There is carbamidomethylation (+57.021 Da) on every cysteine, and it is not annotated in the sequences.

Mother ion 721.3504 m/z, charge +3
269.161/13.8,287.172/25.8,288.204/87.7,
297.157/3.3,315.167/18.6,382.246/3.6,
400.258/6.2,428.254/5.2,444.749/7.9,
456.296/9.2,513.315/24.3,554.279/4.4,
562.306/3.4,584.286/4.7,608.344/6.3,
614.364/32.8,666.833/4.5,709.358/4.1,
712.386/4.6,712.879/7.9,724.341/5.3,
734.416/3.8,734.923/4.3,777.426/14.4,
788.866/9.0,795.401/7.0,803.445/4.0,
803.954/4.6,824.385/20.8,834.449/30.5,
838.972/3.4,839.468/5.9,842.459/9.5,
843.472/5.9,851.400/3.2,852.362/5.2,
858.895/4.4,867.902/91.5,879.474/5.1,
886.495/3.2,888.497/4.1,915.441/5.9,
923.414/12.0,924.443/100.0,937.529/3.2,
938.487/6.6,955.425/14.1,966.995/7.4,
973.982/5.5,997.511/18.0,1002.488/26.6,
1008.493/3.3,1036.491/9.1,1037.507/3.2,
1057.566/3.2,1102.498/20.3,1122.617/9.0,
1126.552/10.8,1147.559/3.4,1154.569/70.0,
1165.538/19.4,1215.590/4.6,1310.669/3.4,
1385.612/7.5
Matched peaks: 288.204 = y2; 456.296 = y4; 513.315 = y5; 614.364 = y6; 777.426 = y7; 834.449 = y8; 997.511 = y9; 1126.552 = y10; 1310.669 = y12; 724.341 = y13(2+); 788.866 = y14(2+); 824.385 = y15(2+); 867.902 = y16(2+); 924.443 = y17(2+); 973.982 = y18(2+); 1002.488 = y19(2+); 315.167 = b4; 428.254 = b5; 852.362 = b9; 923.414 = b10; 1036.491 = b11; 1165.538 = b12; 1385.612 = b14; 858.895 = y16-H2O(2+); 915.441 = y17-H2O(2+); 297.157 = b4-H2O; 287.172 = a4; 400.258 = a5; 1008.493 = a11
Likeliest peptide: GTGVISAEDAIEYGYTGPALR with a sodium ion in place of a proton (+21.982 Da); the site is not settled, 90%

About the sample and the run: In terms of species, the sample is from Myxococcus xanthus DK 1622. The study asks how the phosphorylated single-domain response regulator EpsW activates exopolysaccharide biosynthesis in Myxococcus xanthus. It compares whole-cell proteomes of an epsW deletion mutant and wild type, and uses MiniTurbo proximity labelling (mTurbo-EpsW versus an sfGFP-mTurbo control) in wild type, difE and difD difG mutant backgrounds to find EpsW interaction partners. Sample conditions: strain: DK1622 background; material: cells. Protease: trypsin. Tandem mass spectra were obtained on Orbitrap Exploris 480 by means of HCD fragmentation.